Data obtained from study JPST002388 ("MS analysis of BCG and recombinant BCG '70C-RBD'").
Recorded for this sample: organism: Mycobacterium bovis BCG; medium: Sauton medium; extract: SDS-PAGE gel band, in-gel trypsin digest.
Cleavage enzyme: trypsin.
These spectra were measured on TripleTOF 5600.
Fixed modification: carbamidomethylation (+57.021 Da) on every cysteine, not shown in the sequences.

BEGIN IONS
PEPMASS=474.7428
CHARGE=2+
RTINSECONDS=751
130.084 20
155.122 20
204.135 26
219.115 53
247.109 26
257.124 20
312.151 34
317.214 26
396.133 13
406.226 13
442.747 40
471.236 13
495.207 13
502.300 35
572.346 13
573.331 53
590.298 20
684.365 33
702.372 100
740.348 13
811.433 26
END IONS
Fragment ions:
* 130.084 = y1-NH3
* 204.135 = y2
* 219.115 = a2
* 247.109 = b2
* 257.124 = internal AGQ
* 312.151 = b3-CH4SO
* 317.214 = y3
* 502.300 = y5
* 573.331 = y6
* 684.365 = y7-H2O
* 702.372 = y7
Peptide: M(ox)VEAGQLGK
How sure: 99%
Next best: none found
Formula: C39H69N11O14S; Error: -3.8 ppm; Explained intensity: 70%; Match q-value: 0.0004; Measured neutral mass: 947.471 Da; Residues the ladder does not order: M1-V2, G5-Q6, G8-K9